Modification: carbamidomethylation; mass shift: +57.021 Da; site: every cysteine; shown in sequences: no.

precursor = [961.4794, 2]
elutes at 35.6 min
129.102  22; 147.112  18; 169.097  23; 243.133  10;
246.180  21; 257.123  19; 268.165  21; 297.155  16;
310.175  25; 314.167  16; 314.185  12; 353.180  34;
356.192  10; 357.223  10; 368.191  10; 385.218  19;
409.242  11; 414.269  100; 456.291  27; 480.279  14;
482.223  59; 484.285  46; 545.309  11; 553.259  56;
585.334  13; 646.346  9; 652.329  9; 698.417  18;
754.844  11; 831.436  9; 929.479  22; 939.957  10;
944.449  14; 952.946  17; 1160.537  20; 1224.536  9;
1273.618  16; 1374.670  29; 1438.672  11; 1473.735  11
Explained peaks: y1 +K = 147.11, y2 +V = 246.18, y4 +PA = 414.27, y5 +M = 545.31, y8 +ATN = 831.44, y11 +M(ox)MD = 1224.54, y13 +TL = 1438.67, b3 +KGQ = 314.19, b4 +A = 385.22, b5 +V = 484.29, b6 +T = 585.33, b7 +L = 698.42, b14++ = 754.84, y1-H2O = 129.10, y11-CH4SO = 1160.54, y12-CH4SO = 1273.62, y13-CH4SO = 1374.67, y14-CH4SO = 1473.74, b2-NH3 = 169.10, b3-NH3 = 297.16, b4-NH3 = 368.19, a4 = 357.22, a5 = 456.29, p-CH4SO++ = 929.48, int GQA = 257.12, int PAV = 268.17, int GQAV = 356.19
Suggested sequence: KGQAVTLM(ox)MDATNMPAVK (tentative); alternatively KGQAVTLMM(ox)DATNMPAVK (tentative)

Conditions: Sample: Homo sapiens. Digestion was done with trypsin. How were the ions fragmented? By HCD.